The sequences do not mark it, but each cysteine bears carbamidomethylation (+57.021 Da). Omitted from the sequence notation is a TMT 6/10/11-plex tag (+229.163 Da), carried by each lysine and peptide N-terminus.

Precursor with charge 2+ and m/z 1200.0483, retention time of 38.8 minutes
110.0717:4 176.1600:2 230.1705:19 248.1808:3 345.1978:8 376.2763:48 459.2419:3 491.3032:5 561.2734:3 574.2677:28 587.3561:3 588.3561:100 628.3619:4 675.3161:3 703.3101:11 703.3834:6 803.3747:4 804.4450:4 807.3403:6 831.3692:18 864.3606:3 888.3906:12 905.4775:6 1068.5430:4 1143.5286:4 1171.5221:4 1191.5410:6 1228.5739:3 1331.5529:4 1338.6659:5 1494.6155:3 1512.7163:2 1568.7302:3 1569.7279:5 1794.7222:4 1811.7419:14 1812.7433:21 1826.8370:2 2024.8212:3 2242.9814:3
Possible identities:
1. DNDEQGPWCYTTDPDK - confident, 99%
PTMs: only the fixed ones
Calculated mass: 2398.0789 Da
Precursor mass error: +1.3 ppm
Intensity explained: 88%
Cleavages seen: 13 of 15
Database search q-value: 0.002
Protein's organism: Mus musculus
Precursor neutral mass: 2398.082 Da
Specificity: one end was not made by the enzyme
Peaks accounted for: cleaved tag 230.17, b(1) 345.20, y(1) 376.28, b(2) 459.24, y(2) 491.30, b(3) 574.27, y(3) 588.36, a(4) 675.32, b(4) 703.31, y(4) 703.38, a(5) 803.37, b(5) 831.37, b(6) 888.39, y(6) 905.48, y(7) 1068.54, a(8) 1143.53, b(8) 1171.52, p-NH3^2 1191.54, y(8) 1228.57, b(9) 1331.55, b(10) 1494.62, y(11) 1568.73, y(11) isotope 1569.73, b(13)-NH3 1794.72, b(13) 1811.74, b(13) isotope 1812.74

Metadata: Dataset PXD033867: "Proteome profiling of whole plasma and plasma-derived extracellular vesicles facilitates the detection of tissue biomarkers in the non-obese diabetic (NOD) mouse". Material from Mus musculus was analysed. The sample: strain: NOD; fraction: HiRIEF fraction 02. Peptides were produced with trypsin as the protease. Spectra from Q Exactive HF, fragmentation method HCD.